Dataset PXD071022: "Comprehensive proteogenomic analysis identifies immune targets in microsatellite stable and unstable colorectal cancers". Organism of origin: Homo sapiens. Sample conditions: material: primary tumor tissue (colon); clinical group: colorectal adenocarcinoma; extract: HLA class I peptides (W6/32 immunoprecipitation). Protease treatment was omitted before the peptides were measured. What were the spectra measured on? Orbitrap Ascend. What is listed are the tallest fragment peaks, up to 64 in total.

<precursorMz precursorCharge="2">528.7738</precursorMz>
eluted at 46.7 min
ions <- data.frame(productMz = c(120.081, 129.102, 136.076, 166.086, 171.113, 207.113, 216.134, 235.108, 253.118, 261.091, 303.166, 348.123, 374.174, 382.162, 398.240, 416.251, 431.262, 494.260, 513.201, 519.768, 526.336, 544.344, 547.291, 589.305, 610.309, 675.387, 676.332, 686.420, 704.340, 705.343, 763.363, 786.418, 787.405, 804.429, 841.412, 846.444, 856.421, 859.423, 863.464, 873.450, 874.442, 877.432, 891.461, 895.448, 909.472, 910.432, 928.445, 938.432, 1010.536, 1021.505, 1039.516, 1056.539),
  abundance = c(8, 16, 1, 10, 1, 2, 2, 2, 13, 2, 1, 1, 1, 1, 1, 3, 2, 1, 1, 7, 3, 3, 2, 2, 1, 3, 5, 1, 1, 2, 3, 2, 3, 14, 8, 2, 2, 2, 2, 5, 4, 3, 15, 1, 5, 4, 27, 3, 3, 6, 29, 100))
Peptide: KSSKIMESF
Confidence: 0.99
Modified residues: none; Elemental formula: C46H77N11O15S; Precursor mass error: +0.9 ppm; Intensity explained: 72%; Backbone bonds with an ion: 8 of 8; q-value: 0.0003; Measured neutral mass: 1055.533 Da; Residues whose order the peaks leave open: none
Explained peaks: y(1) 166.086 | y(2) 253.118 | y(3) 382.162 | y(4) 513.201 | y(7) 841.412 | y(8) 928.445 | b(2) 216.134 | b(3) 303.166 | b(4) 431.262 | b(5) 544.344 | b(6) 675.387 | b(7) 804.429 | b(8) 891.461 | y(2)-H2O 235.108 | y(8)-H2O 910.432 | b(5)-H2O 526.336 | b(7)-H2O 786.418 | b(7)-NH3 787.405 | b(8)-H2O 873.450 | b(8)-NH3 874.442 | a(8) 863.464 | parent-H2O++ 519.768 | parent 1056.539 | internal ME 261.091 | internal MES 348.123 | internal IME 374.174 | internal SSKI 416.251 | Imm-F 120.081